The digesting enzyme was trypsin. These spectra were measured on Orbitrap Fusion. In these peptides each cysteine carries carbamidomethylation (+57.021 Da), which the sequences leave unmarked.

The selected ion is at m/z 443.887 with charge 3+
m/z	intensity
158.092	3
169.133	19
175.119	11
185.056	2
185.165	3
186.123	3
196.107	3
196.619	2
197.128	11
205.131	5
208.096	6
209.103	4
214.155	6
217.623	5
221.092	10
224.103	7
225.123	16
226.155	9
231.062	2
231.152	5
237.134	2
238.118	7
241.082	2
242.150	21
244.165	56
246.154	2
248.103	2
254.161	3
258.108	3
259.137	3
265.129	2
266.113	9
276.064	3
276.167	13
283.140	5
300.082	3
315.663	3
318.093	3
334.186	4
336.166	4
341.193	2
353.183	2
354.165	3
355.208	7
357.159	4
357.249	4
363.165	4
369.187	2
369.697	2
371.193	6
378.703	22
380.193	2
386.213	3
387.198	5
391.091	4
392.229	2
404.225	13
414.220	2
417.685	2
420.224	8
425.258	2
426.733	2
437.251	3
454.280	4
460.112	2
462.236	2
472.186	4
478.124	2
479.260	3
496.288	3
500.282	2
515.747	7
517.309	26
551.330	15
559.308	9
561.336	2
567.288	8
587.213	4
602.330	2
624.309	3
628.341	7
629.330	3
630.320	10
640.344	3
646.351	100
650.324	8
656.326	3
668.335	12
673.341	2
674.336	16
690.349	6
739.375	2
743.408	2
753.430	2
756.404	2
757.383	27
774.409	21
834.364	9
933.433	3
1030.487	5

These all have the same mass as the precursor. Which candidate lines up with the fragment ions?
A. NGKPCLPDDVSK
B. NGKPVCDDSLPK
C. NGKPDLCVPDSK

Option B, NGKPVCDDSLPK.

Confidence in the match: 99%
Explained peaks: 244.165 (y2), 674.336 (y6), 226.155 (y2-H2O), 559.308 (y5), 834.364 (y7), 515.747 (y9^2+), 1030.487 (y9), 283.140 (b3-NH3), 357.249 (y3), 479.260 (b5-NH3), 496.288 (b5), 933.433 (y8), 380.193 (b4-NH3), 417.685 (y7^2+)